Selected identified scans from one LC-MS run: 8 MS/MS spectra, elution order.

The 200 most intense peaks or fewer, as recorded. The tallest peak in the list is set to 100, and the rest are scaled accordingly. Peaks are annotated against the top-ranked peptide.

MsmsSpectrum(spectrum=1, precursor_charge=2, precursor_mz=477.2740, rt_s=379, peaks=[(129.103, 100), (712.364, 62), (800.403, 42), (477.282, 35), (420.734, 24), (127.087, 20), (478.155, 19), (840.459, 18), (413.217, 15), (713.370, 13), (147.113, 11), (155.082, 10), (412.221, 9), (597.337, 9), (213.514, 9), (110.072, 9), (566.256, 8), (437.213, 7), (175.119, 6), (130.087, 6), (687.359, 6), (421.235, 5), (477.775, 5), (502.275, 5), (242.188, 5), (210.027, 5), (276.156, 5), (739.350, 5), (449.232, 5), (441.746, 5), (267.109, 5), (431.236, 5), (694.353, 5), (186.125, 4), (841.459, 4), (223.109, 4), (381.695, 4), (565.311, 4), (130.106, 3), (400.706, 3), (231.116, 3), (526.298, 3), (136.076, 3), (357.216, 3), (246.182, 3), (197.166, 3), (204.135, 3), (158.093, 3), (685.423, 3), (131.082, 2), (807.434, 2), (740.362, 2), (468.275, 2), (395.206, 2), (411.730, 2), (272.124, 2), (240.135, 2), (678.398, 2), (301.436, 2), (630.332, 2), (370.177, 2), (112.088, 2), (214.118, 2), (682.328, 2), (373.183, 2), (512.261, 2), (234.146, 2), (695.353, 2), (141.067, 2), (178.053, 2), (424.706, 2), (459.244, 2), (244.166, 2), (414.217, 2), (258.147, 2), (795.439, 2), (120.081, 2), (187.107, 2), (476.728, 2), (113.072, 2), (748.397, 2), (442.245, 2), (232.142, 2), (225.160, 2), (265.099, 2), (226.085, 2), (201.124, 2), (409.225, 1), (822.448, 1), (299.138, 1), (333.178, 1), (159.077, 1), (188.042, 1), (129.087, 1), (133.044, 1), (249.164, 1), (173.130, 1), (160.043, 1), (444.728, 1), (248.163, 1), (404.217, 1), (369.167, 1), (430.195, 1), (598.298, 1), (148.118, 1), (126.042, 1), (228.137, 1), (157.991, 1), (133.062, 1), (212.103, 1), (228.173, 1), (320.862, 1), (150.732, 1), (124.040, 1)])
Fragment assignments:
mz,ion
110.072,H immonium
129.103,y1-H2O
130.087,y1-NH3
130.106,y1-H2O isotope
147.113,y1
148.118,y1 isotope
225.160,b2-NH3
242.188,b2
258.147,y2-H2O
276.156,y2
357.216,b3
395.206,y3-H2O
404.217,b7++
411.730,y7-H2O++
412.221,y7-NH3++
413.217,y3
414.217,y3 isotope
420.734,y7++
421.235,y7++ isotope
437.213,internal DALH
468.275,precursor-H2O++
526.298,y4
597.337,y5
678.398,b6
694.353,y6-H2O
695.353,y6-H2O isotope
712.364,y6
713.370,y6 isotope
807.434,b7
822.448,y7-H2O
840.459,y7
841.459,y7 isotope
Putative peptide: LKDALHEK
Assignment confidence: 90%
Other possibilities: IKDAIHEK, 5%

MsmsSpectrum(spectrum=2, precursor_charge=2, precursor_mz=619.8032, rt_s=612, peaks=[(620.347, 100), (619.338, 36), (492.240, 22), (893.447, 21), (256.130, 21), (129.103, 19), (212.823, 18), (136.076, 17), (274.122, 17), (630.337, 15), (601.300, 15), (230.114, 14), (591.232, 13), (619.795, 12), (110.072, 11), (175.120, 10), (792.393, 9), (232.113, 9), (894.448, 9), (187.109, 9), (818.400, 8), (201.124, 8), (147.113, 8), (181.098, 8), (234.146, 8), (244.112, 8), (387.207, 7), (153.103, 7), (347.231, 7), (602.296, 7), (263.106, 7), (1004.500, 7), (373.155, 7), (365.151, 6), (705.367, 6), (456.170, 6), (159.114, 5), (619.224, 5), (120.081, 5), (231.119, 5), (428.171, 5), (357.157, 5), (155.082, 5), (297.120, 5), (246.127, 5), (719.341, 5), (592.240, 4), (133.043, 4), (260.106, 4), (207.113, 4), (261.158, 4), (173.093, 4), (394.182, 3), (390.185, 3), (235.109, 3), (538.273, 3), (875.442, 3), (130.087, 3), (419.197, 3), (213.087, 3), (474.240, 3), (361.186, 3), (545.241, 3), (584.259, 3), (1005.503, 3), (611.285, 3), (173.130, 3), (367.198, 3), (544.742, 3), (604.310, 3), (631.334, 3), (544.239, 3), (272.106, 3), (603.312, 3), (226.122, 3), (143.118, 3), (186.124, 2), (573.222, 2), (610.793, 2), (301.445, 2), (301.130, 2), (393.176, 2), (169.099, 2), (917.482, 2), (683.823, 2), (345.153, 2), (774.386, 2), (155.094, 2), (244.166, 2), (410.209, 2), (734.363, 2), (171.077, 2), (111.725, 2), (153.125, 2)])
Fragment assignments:
mz,ion
136.076,Y immonium
175.120,y1
207.113,a2
235.109,b2
361.186,y3
538.273,y10++
604.310,y5
610.793,precursor-H2O++
611.285,precursor-NH3++
719.341,y6
818.400,y7
917.482,y8
1004.500,y9
1005.503,y9 isotope
Putative peptide: YASVVDKDGER
Assignment confidence: 90%
Protein match: Calcium-binding mitochondrial carrier protein Aralar1 (slc25a12, Q6PFM3)

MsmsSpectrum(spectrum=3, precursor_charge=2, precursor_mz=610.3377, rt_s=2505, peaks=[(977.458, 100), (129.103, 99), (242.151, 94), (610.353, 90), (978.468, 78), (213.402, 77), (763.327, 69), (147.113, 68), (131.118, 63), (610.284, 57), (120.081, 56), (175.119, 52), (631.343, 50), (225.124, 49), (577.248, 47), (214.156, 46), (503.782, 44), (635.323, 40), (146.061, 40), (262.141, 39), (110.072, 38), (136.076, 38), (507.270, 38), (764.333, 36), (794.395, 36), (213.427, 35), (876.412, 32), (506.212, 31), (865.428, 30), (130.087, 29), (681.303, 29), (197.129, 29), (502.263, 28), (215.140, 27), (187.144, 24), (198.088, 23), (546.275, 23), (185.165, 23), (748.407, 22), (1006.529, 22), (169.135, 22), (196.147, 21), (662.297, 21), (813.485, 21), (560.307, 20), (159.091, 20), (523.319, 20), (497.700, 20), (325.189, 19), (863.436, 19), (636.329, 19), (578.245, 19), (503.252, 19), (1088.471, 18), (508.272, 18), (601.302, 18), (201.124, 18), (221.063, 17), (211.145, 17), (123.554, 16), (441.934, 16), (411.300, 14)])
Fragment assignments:
mz,ion
129.103,y1-H2O
130.087,y1-NH3
136.076,Y immonium
147.113,y1
214.156,a2
225.124,b2-NH3
242.151,b2
262.141,y2
560.307,y5
631.343,y6
Putative peptide: QIIAYAGLQDK
Assignment confidence: 99%
Protein match: Catechol O-methyltransferase A (comta, F4ZGF2)
Probably co-isolated: LQTIWADEDK/2 at m/z 609.80, with y4 506.212, y5 577.248, y6 763.327, y7 876.412, y8 977.458

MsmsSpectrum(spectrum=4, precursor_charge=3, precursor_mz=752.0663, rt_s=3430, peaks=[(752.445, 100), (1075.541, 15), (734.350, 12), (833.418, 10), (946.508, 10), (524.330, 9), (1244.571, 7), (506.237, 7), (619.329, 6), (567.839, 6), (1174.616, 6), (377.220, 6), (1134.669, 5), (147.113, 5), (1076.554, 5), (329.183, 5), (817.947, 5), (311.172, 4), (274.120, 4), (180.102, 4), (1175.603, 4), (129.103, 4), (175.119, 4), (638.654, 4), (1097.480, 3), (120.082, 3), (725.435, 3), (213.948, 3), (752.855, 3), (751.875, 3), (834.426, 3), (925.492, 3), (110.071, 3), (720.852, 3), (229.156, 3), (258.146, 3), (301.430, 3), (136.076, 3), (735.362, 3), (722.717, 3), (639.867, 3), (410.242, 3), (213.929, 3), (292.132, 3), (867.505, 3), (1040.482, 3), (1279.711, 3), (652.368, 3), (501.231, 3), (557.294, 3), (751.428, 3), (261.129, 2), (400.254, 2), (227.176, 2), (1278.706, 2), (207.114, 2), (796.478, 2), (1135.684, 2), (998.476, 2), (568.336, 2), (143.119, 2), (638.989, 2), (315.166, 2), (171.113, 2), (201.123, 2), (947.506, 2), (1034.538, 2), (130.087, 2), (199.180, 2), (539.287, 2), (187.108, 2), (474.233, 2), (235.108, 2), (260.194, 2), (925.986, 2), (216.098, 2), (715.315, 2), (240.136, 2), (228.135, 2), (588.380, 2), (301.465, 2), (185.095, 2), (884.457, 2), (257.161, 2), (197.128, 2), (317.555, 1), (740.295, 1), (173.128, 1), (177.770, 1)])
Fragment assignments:
mz,ion
110.071,H immonium
120.082,F immonium
129.103,y1-H2O
130.087,y1-NH3
147.113,y1
207.114,a2
216.098,internal AGS
235.108,b2
240.136,internal SGI-H2O
258.146,internal SGI
260.194,y2
274.120,b3-H2O
292.132,b3
311.172,internal ISQ-H2O
329.183,internal ISQ
410.242,internal PAVAA
474.233,b5-H2O
567.839,y12++
568.336,y12++ isotope
588.380,y6
639.867,y14++
725.435,y7
796.478,y8
817.947,y18++
867.505,y9
925.492,y20++
925.986,y20++ isotope
1134.669,y12
1278.706,y14
1279.711,y14 isotope
Putative peptide: FSGISQGDLAGSPAVAAHGATVLK
Assignment confidence: 99%
Protein match: Myoglobin (mb, Q6VN46)

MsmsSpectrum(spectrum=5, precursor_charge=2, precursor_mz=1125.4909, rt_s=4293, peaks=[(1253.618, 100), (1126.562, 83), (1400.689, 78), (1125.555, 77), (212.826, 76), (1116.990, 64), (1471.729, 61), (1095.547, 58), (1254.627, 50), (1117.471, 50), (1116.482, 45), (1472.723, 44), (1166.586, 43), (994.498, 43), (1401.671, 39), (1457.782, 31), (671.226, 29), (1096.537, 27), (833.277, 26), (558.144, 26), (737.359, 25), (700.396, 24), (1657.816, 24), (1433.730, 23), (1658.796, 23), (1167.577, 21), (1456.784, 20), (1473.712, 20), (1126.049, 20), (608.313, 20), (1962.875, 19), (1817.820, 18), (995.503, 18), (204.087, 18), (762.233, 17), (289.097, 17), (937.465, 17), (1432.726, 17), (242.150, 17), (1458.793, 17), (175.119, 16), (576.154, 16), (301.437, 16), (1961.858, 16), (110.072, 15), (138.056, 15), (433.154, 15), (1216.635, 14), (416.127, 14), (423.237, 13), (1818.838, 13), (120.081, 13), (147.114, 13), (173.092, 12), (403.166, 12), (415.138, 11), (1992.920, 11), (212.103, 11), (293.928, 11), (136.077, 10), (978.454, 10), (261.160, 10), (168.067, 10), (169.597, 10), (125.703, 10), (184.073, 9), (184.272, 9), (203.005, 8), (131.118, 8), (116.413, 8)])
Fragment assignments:
mz,ion
120.081,F immonium
173.092,internal AT
175.119,y1
289.097,b2
415.138,b4-H2O
416.127,b4-NH3
423.237,y3
433.154,b4
576.154,b5-NH3
608.313,y5
737.359,y6
762.233,b6-NH3
833.277,b7-NH3
937.465,y8
994.498,y9
995.503,y9 isotope
1095.547,y10
1116.482,precursor-H2O++
1116.990,precursor-H2O++ isotope
1166.586,y11
1253.618,y12
1254.627,y12 isotope
1400.689,y13
1471.729,y14
1472.723,y14 isotope
1657.816,y15
1817.820,y16
1818.838,y16 isotope
1961.858,y18
1962.875,y18 isotope
Putative peptide: QC[Carbamidomethyl]GSC[Carbamidomethyl]WAFSATGSLEGQTFR
Assignment confidence: 99%
Protein match: Cathepsin L.1 isoform X1 (ctsl.1, A0A8M2B577)

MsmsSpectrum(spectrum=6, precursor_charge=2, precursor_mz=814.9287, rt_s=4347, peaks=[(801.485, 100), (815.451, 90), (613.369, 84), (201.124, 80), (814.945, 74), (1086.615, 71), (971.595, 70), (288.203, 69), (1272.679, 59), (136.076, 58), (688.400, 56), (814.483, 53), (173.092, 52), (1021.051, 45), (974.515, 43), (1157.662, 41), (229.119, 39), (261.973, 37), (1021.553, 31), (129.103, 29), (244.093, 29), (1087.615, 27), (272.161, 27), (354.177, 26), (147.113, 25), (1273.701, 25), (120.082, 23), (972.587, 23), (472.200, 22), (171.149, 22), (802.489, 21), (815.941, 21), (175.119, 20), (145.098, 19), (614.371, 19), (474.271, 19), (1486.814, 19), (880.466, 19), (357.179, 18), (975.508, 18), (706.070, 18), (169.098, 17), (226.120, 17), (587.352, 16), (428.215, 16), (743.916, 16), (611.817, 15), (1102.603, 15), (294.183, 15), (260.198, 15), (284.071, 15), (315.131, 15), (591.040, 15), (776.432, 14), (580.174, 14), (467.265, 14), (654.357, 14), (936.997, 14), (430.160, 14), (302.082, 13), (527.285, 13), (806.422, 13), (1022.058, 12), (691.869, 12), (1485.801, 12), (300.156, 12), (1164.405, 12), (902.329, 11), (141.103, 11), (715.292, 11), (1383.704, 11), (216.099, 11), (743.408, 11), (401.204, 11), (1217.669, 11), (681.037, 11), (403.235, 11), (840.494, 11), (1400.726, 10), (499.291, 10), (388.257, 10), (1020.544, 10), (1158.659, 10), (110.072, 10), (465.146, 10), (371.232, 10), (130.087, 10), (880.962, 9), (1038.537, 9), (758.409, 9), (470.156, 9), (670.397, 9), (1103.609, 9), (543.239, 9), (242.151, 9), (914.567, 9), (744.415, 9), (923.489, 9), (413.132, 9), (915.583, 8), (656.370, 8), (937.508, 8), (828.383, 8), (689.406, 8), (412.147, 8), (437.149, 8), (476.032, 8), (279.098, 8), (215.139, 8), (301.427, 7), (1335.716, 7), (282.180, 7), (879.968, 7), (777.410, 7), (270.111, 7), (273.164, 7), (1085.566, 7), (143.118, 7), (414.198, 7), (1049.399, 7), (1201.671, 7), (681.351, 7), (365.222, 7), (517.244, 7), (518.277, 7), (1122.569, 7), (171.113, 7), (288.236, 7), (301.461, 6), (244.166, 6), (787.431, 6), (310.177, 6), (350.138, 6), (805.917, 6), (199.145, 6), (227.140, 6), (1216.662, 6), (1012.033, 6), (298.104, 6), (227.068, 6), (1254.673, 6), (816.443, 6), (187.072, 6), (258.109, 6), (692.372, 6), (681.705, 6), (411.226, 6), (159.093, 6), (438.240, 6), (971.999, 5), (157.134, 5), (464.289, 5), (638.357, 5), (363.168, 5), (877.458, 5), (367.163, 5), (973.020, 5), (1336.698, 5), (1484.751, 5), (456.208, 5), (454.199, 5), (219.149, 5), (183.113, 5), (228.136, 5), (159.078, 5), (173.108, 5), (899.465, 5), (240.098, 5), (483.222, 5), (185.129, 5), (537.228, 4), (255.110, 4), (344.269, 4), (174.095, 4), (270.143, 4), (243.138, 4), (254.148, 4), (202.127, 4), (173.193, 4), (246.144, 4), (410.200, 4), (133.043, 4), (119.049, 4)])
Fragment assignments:
mz,ion
175.119,y1
201.124,a2
202.127,a2 isotope
229.119,b2
244.093,internal ADG
288.203,y2
300.156,internal LAD
315.131,internal QDA
357.179,b3
401.204,internal TLAD
403.235,y3
428.215,internal IQDA
430.160,internal QDAD
454.199,b4-H2O
472.200,b4
474.271,y4
543.239,b5
587.352,y5
670.397,y6-H2O
688.400,y6
689.406,y6 isotope
691.869,y13-H2O++
692.372,y13-H2O++ isotope
715.292,b7
801.485,y7
802.489,y7 isotope
805.917,precursor-H2O++
806.422,precursor-NH3++
828.383,b8
914.567,y8
971.595,y9
1086.615,y10
1087.615,y10 isotope
1157.662,y11
1158.659,y11 isotope
1254.673,y12-H2O
1272.679,y12
1383.704,y13-NH3
1400.726,y13
Putative peptide: DIQDADGIITLADLR
Assignment confidence: 99%
Protein match: Glutathione hydrolase (ggt1b, F8W5P0)

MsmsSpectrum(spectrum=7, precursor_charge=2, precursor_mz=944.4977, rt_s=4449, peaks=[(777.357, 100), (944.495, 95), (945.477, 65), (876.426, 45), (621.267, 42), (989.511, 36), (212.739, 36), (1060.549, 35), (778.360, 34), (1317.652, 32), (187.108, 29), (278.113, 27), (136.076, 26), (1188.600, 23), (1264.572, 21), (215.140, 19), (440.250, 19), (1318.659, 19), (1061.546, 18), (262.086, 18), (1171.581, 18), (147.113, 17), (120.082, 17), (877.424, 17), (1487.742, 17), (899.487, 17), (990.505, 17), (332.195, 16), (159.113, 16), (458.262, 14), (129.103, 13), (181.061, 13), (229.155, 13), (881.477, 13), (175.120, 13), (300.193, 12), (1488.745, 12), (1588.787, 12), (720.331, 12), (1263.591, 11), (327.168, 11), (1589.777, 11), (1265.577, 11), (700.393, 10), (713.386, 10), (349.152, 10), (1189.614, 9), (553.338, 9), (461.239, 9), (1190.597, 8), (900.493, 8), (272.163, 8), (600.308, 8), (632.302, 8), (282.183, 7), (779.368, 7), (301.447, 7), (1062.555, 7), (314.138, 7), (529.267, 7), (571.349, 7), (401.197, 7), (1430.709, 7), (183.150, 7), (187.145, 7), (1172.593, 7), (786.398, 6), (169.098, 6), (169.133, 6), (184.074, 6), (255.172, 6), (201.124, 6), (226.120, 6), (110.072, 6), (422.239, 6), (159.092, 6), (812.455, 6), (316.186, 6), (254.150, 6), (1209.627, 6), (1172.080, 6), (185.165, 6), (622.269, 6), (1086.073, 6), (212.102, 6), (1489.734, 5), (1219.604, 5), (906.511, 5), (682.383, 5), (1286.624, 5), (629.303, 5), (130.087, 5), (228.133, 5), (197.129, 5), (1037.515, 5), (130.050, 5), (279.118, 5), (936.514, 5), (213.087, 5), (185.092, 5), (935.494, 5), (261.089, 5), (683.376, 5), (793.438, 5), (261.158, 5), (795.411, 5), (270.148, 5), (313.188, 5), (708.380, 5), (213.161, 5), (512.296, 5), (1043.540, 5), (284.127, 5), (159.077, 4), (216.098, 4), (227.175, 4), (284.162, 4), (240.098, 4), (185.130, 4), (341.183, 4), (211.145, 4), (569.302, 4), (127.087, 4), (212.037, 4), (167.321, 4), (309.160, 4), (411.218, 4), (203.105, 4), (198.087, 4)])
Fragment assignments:
mz,ion
129.103,y1-H2O
130.087,y1-NH3
147.113,y1
159.077,internal TG
159.113,a2
169.098,b2-H2O
185.130,internal AL
185.165,internal VI-CO
187.108,b2
187.145,internal IT-CO
197.129,internal IT-H2O
213.161,internal VI
215.140,internal IT
254.150,internal ITG-H2O
272.163,internal ITG
282.183,b3-H2O
300.193,b3
313.188,internal QAL
332.195,y3
440.250,b5-H2O
458.262,b5
461.239,y4
553.338,b6-H2O
571.349,b6
621.267,y5
622.269,y5 isotope
682.383,b7-H2O
700.393,b7
720.331,y6
777.357,y7
778.360,y7 isotope
779.368,y7 2nd isotope
786.398,y15-NH3++
876.426,y8
877.424,y8 isotope
881.477,b9-H2O
899.487,b9
900.493,b9 isotope
935.494,precursor-H2O++
944.495,precursor++
989.511,y9
1060.549,y10
1061.546,y10 isotope
1062.555,y10 2nd isotope
1171.581,y11-NH3
1172.593,y11-NH3 isotope
1188.600,y11
1317.652,y12
1318.659,y12 isotope
1487.742,y14
1488.745,y14 isotope
1588.787,y15
1589.777,y15 isotope
Putative peptide: SVITGLEQALVGVC[Carbamidomethyl]EGQK
Assignment confidence: 99%
Protein match: peptidylprolyl isomerase (fkbp11, Q7ZZA3)

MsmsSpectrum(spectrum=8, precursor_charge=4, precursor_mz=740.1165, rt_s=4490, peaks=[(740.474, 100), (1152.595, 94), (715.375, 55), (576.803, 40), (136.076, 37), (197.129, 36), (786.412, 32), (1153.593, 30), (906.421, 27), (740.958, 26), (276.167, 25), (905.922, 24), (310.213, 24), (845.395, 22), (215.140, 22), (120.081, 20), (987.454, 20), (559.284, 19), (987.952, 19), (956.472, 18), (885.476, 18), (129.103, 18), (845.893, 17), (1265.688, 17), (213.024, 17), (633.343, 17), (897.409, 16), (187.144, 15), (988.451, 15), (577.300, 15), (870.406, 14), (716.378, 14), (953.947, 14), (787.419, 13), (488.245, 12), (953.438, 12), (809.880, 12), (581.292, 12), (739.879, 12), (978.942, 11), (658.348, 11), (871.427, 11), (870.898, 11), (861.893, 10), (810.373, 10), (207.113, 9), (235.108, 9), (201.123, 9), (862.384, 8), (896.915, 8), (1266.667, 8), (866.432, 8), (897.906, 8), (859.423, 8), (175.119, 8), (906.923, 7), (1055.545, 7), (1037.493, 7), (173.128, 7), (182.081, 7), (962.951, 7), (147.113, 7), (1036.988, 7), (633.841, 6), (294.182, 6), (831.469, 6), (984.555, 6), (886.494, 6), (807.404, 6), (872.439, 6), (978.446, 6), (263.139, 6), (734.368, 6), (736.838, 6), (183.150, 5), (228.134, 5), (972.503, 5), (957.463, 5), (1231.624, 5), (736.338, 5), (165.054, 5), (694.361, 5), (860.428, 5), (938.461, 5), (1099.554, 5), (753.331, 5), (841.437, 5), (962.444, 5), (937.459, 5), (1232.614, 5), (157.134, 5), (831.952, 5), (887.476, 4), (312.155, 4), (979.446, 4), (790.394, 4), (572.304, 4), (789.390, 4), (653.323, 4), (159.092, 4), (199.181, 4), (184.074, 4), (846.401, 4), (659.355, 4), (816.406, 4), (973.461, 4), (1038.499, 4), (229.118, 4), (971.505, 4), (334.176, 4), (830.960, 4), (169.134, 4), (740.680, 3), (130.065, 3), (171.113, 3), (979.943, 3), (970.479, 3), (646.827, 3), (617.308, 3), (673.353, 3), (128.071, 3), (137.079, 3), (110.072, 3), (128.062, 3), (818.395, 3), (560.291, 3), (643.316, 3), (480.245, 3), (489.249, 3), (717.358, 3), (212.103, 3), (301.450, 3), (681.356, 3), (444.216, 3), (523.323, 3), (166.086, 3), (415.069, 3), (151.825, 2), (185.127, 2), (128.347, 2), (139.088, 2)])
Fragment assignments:
mz,ion
110.072,H immonium
136.076,Y immonium
137.079,Y immonium isotope
175.119,y1
228.134,internal VAG
276.167,y2
334.176,internal AYV
488.245,y4
489.249,y4 isotope
559.284,y5
560.291,y5 isotope
646.827,b11++
658.348,y6
659.355,y6 isotope
715.375,y7
716.378,y7 isotope
786.412,y8
787.419,y8 isotope
789.390,b7-H2O
807.404,b7
861.893,b15-NH3++
870.406,b15++
885.476,y9
896.915,b16-H2O++
897.409,b16-NH3++
897.906,b16-NH3++ isotope
905.922,b16++
906.421,b16++ isotope
906.923,b16++ 2nd isotope
978.446,b17-H2O++
978.942,b17-NH3++
979.446,b17-NH3++ isotope
979.943,b17-NH3++ 2nd isotope
984.555,y10
987.454,b17++
987.952,b17++ isotope
988.451,b17++ 2nd isotope
1036.988,b18++
1037.493,b18++ isotope
Putative peptide: QHEEAVIKDLESC[Carbamidomethyl]AEAYVVAGVAPDTR
Assignment confidence: 99%
Protein match: Endonuclease domain-containing 1 protein (LOC137496108, A0AB32TUK4)

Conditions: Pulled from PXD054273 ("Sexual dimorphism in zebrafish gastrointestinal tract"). The sample under study is from Danio rerio. Conditions of this sample: material: gastrointestinal tract. Protease used: trypsin. Which instrument and fragmentation? Q Exactive HF and HCD.